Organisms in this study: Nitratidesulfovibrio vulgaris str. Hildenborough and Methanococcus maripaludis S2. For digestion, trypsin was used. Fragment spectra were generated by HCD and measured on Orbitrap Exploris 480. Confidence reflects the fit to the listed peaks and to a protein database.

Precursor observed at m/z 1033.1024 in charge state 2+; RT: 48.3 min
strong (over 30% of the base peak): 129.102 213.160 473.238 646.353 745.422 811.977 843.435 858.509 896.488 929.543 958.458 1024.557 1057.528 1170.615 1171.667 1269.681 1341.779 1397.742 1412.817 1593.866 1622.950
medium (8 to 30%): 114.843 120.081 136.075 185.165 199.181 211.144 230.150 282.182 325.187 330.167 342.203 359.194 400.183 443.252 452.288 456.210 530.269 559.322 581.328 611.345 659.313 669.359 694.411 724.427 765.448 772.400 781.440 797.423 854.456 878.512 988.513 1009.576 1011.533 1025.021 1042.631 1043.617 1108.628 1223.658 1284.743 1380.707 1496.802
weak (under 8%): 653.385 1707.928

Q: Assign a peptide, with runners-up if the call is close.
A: IVETPLAGIEIAIVSPSLSR (99%)

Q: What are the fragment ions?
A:
a2	185.165
b2	213.160
internal PLA	282.182
internal VET	330.167
b3	342.203
b4	443.252
internal PLAGI	452.288
y5	559.322
internal PLAGIE	581.328
y6	646.353
b6	653.385
b7	724.427
y7	745.422
b8	781.440
y16^2+	811.977
y8	858.509
y9	929.543
y10	1042.631
y11	1171.667
y12	1284.743
y13	1341.779
y14	1412.817
y16	1622.950
Looks chimeric with: TKENPVQVLVDALENSGPR (2+, m/z 1033.55): b2 230.150, b3 359.194, b4 473.238, y5 530.269, y6 659.313, b6 669.359, y7 772.400, y8 843.435, b8 896.488, y9 958.458, b9 1009.576, y10 1057.528, y11 1170.615, b11 1223.658, y12 1269.681, y13 1397.742, y14 1496.802, y15 1593.866